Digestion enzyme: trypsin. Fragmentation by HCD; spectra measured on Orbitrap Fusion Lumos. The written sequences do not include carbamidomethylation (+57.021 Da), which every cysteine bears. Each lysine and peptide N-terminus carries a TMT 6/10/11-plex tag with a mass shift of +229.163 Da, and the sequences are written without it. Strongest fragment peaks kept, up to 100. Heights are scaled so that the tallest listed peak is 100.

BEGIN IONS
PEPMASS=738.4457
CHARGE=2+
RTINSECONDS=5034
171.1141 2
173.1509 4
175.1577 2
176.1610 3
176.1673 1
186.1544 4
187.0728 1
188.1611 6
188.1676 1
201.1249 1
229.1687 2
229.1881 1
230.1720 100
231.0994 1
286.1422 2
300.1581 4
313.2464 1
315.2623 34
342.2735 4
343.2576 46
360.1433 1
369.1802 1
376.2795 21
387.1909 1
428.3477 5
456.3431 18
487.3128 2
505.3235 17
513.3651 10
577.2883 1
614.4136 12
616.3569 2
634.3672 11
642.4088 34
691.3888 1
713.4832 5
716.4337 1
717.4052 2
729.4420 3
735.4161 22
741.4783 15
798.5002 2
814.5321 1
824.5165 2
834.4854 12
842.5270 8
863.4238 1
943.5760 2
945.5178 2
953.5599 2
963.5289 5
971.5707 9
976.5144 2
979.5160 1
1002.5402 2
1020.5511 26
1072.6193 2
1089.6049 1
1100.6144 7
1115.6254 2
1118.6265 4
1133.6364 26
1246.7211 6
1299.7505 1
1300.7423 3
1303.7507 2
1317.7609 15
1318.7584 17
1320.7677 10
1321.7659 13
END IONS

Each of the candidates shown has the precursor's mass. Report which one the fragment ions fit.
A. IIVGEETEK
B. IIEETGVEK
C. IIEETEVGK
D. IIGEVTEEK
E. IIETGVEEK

Which one? D, IIGEVTEEK.

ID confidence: 99%
Interpreted peaks: 230.17 = intact tag, 343.26 = b1, 642.41 = b4, 315.26 = a1, 1133.64 = y8, 1020.55 = y7, 735.42 = y4, 376.28 = y1, 456.34 = b2, 505.32 = y2, 741.48 = b5, 614.41 = a4, 834.49 = y5, 634.37 = y3, 513.37 = b3, 971.57 = b7, 842.53 = b6, 1100.61 = b8, 713.48 = a5, 963.53 = y6, 428.35 = a2, 300.16 = IGE internal, 729.44 = precursor-H2O(2+), 943.58 = a7, 953.56 = b7-H2O, 487.31 = y2-H2O, 1115.63 = y8-H2O, 824.52 = b6-H2O, 1002.54 = y7-H2O, 1072.62 = a8, 616.36 = y3-H2O, 286.14 = GEV internal, 717.41 = y4-H2O, 171.11 = IG internal, 945.52 = y6-H2O, 231.10 = TE internal, 201.12 = VT internal, 187.07 = GE internal, 387.19 = GEVT internal, 814.53 = a6, 360.14 = TEE internal